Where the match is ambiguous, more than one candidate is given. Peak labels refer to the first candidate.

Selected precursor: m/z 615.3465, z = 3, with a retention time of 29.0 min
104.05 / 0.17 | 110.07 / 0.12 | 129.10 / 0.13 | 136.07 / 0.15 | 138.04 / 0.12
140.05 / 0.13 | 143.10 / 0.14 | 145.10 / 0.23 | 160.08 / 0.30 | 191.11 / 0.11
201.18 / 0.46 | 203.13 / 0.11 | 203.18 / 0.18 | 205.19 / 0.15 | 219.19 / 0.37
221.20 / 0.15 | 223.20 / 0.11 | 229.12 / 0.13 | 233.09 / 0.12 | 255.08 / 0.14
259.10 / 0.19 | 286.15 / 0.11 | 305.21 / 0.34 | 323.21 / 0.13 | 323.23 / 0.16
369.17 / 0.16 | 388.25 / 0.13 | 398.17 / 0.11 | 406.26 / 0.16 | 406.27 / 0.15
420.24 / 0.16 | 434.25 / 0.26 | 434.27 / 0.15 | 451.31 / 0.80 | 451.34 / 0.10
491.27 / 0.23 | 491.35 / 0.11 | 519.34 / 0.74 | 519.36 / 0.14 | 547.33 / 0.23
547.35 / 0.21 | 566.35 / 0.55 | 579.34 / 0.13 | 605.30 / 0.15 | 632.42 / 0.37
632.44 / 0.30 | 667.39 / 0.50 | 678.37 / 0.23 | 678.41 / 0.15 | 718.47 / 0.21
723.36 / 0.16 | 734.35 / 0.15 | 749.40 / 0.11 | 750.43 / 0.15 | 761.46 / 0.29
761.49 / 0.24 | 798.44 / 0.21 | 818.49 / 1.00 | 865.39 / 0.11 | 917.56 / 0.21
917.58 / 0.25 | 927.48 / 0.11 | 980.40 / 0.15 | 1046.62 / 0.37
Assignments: 451.31 = y1; 566.35 = y2; 667.39 = y3; 798.44 = y4; 927.48 = y5; 406.26 = b1; 519.34 = b2; 632.42 = b3; 761.46 = b4; 818.49 = b5; 917.56 = b6; 1046.62 = b7; 491.35 = a2; 104.05 = imm. M
Best candidate: [iTRAQ8plex]-TLLEGVEMTDK[iTRAQ8plex]
Estimated probability: 99%
Mods: an iTRAQ 8-plex tag on the N-terminus and an iTRAQ 8-plex tag on K11
Chemical formula: C66[13C]14H138N18[15N]2O26S
Theoretical neutral mass: 1843.0222 Da
Mass error: -2.5 ppm
Cleavages seen: 10 of 10
Observed mass: 1843.018 Da

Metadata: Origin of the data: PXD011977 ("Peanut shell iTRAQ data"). The sample is from Arachis hypogaea. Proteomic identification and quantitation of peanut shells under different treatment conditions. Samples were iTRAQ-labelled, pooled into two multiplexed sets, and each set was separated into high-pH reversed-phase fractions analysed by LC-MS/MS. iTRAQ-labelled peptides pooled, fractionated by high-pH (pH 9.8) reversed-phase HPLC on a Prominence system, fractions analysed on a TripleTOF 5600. The sample: run type: fraction series; material: shell; extract: high-pH reversed-phase peptide fraction; itraq channels: mixed treatment conditions. Proteins were subjected to digestion with trypsin. For these measurements the instrument was TripleTOF 5600.